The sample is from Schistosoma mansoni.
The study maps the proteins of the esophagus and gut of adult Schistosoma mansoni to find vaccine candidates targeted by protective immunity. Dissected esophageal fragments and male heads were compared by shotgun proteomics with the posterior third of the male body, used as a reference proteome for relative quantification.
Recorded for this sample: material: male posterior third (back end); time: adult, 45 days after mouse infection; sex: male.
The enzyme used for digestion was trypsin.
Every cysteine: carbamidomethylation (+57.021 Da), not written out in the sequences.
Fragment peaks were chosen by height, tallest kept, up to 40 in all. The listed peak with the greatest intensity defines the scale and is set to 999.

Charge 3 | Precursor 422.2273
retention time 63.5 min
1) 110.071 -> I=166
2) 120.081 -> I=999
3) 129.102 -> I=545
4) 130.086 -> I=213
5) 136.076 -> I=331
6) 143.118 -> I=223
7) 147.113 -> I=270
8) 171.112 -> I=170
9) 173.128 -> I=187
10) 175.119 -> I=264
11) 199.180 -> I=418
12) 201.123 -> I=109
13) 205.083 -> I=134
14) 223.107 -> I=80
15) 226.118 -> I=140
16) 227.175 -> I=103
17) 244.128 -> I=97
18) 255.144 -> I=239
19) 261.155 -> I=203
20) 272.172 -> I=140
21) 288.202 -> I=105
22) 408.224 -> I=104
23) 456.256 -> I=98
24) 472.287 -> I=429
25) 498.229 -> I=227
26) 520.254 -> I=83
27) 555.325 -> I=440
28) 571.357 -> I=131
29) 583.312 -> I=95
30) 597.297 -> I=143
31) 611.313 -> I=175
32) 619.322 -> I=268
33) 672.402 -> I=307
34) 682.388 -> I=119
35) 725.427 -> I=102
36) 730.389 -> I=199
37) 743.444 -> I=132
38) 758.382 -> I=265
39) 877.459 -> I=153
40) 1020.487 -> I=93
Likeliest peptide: VPRDELFFNK
Estimated confidence: almost certain
Competing matches: nothing close
PTMs: none; Chemical formula: C59H89N15O16; Theoretical neutral mass: 1263.6612 Da; Precursor error: -0.9 ppm; Bond coverage: 4 of 9; Source protein: Conserved plasma membrane protein (A0A5K4F9X3)
Assigned peaks: [(120.08, "immonium F"), (129.10, "y1-H2O"), (130.09, "y1-NH3"), (147.11, "y1"), (226.12, "b4-NH3²⁺"), (244.13, "y2-NH3"), (261.16, "y2"), (408.22, "y3"), (498.23, "PRDE internal"), (597.30, "b5"), (611.31, "PRDEL internal"), (758.38, "PRDELF internal")]